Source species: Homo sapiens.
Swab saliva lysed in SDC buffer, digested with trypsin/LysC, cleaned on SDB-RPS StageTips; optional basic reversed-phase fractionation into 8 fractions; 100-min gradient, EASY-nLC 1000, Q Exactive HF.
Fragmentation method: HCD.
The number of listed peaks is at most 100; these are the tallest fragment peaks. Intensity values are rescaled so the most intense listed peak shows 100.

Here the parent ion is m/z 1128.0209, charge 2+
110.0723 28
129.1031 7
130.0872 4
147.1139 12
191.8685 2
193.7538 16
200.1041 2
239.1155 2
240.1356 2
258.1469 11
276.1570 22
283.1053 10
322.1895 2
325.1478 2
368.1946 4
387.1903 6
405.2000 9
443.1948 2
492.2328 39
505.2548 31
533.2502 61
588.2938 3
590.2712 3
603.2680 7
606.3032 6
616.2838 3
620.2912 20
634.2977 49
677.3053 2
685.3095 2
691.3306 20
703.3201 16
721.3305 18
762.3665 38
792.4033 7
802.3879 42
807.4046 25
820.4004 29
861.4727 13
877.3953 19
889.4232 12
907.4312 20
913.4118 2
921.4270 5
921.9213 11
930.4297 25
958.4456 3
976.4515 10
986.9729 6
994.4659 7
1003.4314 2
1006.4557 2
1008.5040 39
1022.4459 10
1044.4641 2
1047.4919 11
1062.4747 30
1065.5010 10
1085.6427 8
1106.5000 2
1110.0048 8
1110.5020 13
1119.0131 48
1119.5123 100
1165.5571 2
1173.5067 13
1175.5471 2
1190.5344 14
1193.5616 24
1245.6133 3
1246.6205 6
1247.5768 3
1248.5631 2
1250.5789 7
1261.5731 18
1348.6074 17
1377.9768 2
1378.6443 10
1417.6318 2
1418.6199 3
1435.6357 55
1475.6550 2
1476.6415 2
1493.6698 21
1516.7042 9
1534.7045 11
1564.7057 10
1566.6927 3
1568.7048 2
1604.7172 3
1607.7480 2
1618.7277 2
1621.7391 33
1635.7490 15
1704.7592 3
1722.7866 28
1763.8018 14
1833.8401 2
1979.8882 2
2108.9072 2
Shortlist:
* (-17.03)-QGNLHTSVSSAQGQDAAQSEEK (0.99)
Modified residues: cyclisation to pyroglutamate on the N-terminus; Error: +7.7 ppm; Order not shown by the fragments: Q1-N3
Ions assigned: Imm-H (110.0723); y1-H2O (129.1031); y1-NH3 (130.0872); y1 (147.1139); AQ internal (200.1041); HT internal (239.1155); y2-H2O (258.1469); y2 (276.1570); b3 (283.1053); y3-H2O (387.1903); y3 (405.2000); y4 (492.2328); a5 (505.2548); b5 (533.2502); y5-NH3 (603.2680); a6 (606.3032); b6-H2O (616.2838); y5 (620.2912); b6 (634.2977); y6 (691.3306); b7-H2O (703.3201); b7 (721.3305); y7 (762.3665); a8 (792.4033); b8-H2O (802.3879); b8 (820.4004); y8 (877.3953); b9-H2O (889.4232); b9 (907.4312); y18-H2O++ (921.4270); y18-NH3++ (921.9213); y18++ (930.4297); b10-H2O (976.4515); y19++ (986.9729); b10 (994.4659); y10-H2O (1044.4641); b11-H2O (1047.4919); y10 (1062.4747); b11 (1065.5010); prec-H2O++ (1119.0131); prec-NH3++ (1119.5123); y11-NH3 (1173.5067); b12-H2O (1175.5471); y11 (1190.5344); b12 (1193.5616); b13 (1250.5789); y12 (1261.5731); y13 (1348.6074); b14 (1378.6443); y14-H2O (1417.6318); y14-NH3 (1418.6199); y14 (1435.6357); b15-H2O (1475.6550); b15-NH3 (1476.6415); b15 (1493.6698); y15-H2O (1516.7042); y15 (1534.7045); b16 (1564.7057); y16-NH3 (1604.7172); a17 (1607.7480); b17-NH3 (1618.7277); y16 (1621.7391); b17 (1635.7490); y17 (1722.7866); b18 (1763.8018); b20 (1979.8882); b21 (2108.9072)